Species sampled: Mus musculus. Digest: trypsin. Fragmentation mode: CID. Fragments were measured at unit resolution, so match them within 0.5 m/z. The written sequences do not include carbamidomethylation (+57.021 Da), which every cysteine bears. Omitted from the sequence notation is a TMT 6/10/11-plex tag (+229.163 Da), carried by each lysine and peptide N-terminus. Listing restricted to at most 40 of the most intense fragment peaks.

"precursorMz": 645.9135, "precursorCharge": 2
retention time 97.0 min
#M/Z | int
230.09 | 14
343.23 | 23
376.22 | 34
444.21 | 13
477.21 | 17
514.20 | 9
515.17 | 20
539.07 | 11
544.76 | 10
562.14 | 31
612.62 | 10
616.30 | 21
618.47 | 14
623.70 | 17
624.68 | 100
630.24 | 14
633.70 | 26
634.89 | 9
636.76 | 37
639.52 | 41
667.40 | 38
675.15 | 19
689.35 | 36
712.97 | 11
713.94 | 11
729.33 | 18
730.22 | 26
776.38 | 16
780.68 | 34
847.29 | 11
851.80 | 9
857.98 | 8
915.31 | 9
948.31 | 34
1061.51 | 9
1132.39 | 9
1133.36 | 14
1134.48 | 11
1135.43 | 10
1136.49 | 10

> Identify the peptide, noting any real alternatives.
LTATIWK
Match confidence: 0.99
Could also be: none found

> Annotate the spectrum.
343.23 b1; 376.22 y1; 444.21 b2; 515.17 b3; 562.14 y2; 616.30 b4; 636.76 prec-H2O^2; 675.15 y3; 729.33 b5; 776.38 y4; 847.29 y5; 915.31 b6; 948.31 y6

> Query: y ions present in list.
y1, y2, y3, y4, y5 and y6.

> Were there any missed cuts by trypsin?
Zero.